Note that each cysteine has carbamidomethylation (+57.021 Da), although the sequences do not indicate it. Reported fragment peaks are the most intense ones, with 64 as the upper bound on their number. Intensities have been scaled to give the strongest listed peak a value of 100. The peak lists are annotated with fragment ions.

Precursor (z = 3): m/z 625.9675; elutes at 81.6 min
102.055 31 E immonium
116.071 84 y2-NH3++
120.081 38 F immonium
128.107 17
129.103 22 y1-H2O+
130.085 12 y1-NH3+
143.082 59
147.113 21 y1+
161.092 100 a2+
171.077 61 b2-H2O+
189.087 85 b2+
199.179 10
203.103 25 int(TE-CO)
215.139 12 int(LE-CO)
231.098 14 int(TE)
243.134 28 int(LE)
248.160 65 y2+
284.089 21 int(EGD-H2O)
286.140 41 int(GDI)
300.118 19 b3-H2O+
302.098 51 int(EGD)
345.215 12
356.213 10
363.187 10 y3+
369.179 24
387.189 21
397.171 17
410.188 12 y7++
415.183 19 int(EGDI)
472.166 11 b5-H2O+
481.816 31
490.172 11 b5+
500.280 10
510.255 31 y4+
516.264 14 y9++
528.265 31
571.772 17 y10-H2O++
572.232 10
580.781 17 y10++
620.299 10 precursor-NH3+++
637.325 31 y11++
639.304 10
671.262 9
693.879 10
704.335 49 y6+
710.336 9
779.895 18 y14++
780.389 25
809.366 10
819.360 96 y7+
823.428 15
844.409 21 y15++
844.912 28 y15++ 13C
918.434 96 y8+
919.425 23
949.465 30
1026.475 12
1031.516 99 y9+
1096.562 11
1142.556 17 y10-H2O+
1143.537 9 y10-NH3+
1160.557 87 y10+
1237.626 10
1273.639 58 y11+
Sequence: STEGDILELVDGHFDTK (0.99)
Formula: C81H126N20O31
Monoisotopic mass: 1874.8898 Da
Error: -4.9 ppm
Matched intensity: 78%
Bonds covered: 13 of 16
Organism: Homo sapiens
Precursor neutral mass: 1874.881 Da
Residues whose order the peaks leave open: S1-T2, G4-D5, G12-H13

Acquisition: This one is from Homo sapiens. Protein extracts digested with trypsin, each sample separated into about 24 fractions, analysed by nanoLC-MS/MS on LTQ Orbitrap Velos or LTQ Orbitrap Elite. MS/MS fragmentation: HCD.